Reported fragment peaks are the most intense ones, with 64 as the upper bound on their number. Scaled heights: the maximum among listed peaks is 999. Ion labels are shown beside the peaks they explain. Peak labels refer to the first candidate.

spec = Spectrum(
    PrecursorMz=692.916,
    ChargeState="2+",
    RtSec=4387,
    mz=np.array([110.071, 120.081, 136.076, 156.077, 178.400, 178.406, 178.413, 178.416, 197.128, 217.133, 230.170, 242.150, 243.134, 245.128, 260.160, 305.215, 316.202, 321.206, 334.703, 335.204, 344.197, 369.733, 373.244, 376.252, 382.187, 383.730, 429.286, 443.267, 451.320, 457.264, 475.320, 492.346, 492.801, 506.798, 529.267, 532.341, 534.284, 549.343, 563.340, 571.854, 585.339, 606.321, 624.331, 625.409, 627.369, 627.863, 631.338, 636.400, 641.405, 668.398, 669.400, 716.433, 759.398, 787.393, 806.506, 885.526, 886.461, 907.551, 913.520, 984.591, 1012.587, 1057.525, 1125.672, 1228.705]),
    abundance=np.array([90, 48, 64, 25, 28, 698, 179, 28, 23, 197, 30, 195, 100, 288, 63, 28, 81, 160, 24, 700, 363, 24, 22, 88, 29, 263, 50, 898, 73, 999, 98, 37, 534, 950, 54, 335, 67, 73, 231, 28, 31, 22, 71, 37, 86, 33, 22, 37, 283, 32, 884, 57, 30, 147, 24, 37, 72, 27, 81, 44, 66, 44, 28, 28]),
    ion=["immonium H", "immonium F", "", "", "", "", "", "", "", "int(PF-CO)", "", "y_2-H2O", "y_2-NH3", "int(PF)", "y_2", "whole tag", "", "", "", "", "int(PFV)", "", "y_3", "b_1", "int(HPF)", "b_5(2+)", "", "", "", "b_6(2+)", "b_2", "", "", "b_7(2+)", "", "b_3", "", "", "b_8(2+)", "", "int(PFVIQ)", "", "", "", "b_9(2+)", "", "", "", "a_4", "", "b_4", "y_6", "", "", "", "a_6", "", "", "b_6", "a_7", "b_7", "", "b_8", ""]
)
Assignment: (+304.21)-AVGHPFVIQL 0.99
Calculated mass: 1383.8199 Da | Cleavages seen: 9 of 9 | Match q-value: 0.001 | Termini: one end was not made by the enzyme | Order taken from the database: none

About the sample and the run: The origin of the sample is Homo sapiens. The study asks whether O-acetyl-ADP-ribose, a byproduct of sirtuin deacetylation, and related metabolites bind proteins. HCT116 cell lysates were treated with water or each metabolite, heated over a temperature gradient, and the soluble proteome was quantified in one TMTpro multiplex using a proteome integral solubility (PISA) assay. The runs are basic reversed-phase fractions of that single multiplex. Conditions of this sample: strain: HCT116; material: cell lysate; extract: soluble fraction after 48-58 °C heat gradient; multiplexed treatments: water control, O-acetyl-ADP-ribose, ADP-ribose, nicotinamide, NAD, AMP (1 mM each). The digesting enzyme was trypsin. Acquired on Orbitrap Fusion Lumos with HCD.